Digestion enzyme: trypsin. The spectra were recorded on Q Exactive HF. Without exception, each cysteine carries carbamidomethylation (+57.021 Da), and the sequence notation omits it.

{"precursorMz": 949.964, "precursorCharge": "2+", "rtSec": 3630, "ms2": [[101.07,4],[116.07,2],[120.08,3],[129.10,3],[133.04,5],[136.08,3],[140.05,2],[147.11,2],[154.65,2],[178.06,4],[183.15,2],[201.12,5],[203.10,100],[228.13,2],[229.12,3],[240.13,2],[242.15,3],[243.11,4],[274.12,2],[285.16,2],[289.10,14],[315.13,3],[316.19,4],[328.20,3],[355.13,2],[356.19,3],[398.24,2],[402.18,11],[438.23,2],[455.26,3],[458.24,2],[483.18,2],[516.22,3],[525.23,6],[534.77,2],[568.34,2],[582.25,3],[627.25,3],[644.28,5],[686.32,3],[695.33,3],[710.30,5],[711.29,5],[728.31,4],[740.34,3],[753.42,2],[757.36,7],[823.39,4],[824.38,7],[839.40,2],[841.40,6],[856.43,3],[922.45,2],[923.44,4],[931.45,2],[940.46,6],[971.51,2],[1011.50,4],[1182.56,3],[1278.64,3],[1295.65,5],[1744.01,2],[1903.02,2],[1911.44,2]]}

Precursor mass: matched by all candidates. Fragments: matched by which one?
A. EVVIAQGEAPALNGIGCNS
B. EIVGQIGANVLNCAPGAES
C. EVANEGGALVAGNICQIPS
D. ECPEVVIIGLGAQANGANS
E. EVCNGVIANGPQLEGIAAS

Answer: C, EVANEGGALVAGNICQIPS. The matched b and y ions number 1 for A, 0 for B, 9 for C, 1 for D and 1 for E.

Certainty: very high, 99%
Fragment matches:
- y2, 203.10
- y3, 316.19
- b2, 229.12
- b8, 728.31
- b9, 841.40
- b10, 940.46
- b11, 1011.50
- b13, 1182.56
- b14, 1295.65
- b5-H2O, 525.23
- b6-H2O, 582.25
- b8-H2O, 710.30
- b8-NH3, 711.29
- b9-H2O, 823.39
- b9-NH3, 824.38
- b10-H2O, 922.45
- b10-NH3, 923.44
- b14-NH3, 1278.64
- a2, 201.12
- internal NI, 228.13
- internal QI, 242.15
- internal AGN, 243.11
- internal IC, 274.12
- internal VAN, 285.16
- internal CQ, 289.10
- internal ANE, 315.13
- internal AGNI, 356.19
- internal ICQ, 402.18
- internal NICQ, 516.22
- immonium Q, 101.07
- immonium C(cam), 133.04